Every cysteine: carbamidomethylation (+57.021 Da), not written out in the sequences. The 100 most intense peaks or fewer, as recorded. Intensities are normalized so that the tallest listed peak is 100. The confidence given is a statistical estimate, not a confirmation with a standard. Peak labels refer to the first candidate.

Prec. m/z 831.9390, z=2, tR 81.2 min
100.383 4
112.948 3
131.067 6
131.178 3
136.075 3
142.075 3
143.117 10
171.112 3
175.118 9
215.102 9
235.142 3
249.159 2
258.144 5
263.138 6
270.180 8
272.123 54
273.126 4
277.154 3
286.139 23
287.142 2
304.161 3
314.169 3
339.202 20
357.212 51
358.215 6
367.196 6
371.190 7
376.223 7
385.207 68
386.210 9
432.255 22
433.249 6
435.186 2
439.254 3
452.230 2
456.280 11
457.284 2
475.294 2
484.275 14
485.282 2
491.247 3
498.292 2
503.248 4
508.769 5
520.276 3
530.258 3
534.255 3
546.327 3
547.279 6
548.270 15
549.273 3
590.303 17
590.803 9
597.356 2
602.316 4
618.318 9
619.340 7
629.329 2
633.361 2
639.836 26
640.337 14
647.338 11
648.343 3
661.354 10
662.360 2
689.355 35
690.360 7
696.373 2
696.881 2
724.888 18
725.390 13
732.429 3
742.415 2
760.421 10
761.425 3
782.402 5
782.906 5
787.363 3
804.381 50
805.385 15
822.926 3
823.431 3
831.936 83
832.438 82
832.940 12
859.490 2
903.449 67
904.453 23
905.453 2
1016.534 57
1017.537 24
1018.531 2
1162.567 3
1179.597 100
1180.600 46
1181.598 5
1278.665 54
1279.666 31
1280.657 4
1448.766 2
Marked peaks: y10 = 1179.597; prec²⁺ = 831.936; prec²⁺ M+1 = 832.438; b4 = 385.207; y8 = 903.449; y9 = 1016.534; y11 = 1278.665; b3 = 272.123; a4 = 357.212; y7 = 804.381; y10 M+1 = 1180.600; y6 = 689.355; y11 M+1 = 1279.666; y11²⁺ = 639.836; y9 M+1 = 1017.537; internal DGI = 286.139; y8 M+1 = 904.453; y3 = 432.255; y13²⁺ = 724.888; y10²⁺ = 590.303; y7 M+1 = 805.385; b5 = 484.275; y11²⁺ M+1 = 640.337; y13²⁺ M+1 = 725.390; prec²⁺ M+2 = 832.940; b6 = 647.338; a5 = 456.280; b7 = 760.421; internal GI-CO = 143.117; b2 = 215.102; y10²⁺ M+1 = 590.803; y1 = 175.118; b4 M+1 = 386.210; y5 = 618.318; internal GIV = 270.180; y6 M+1 = 690.360; a6 = 619.340; internal IVY = 376.223; a4 M+1 = 358.215; internal VY = 263.138; b4-H2O = 367.196; y4 = 547.279; y14²⁺ = 782.402; y10 M+2 = 1181.598; y9²⁺ = 508.769; y14²⁺ M+1 = 782.906; internal KE = 258.144; b3 M+1 = 273.126; a7 = 732.429; internal GI = 171.112; prec-H2O²⁺ = 822.926; b6 M+1 = 648.343; internal VY-CO = 235.142; prec-H2O²⁺ M+1 = 823.431; y7-NH3 = 787.363; b7 M+1 = 761.425; y4-NH3 = 530.258; y10-NH3 = 1162.567; internal YL = 277.154; internal YLVD = 491.247; imm(Y) = 136.075; y2 = 304.161; y13 = 1448.766; y12²⁺ = 696.373; b5 M+1 = 485.282; internal YL-CO = 249.159; internal DGI M+1 = 287.142; b6-H2O = 629.329; a5 M+1 = 457.284; b7-H2O = 742.415; y8²⁺ = 452.230; b8 = 859.490; y8 M+2 = 905.453; y9 M+2 = 1018.531
Best hit: VDGIVYLVDAADKER
Confidence: near certain, 99%
Next best: nothing close
Mods: none
Mass error: +0.6 ppm
Bonds covered: 14 of 14
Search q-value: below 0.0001
Taxon: Marchantia polymorpha

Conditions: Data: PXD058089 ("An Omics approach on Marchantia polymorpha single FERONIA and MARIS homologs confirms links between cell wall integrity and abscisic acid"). The biological source of the sample is Marchantia polymorpha. Conditions of this sample: run type: fraction series; material: thallus with rhizoids; pooled conditions: Tak-1, Tak-2, Mpfer-1, Mpmri-1; extract: strong cation exchange fractionation; fraction: SCX fraction 8. Proteins were subjected to digestion with trypsin. How were the spectra acquired? On Q Exactive Plus, using HCD.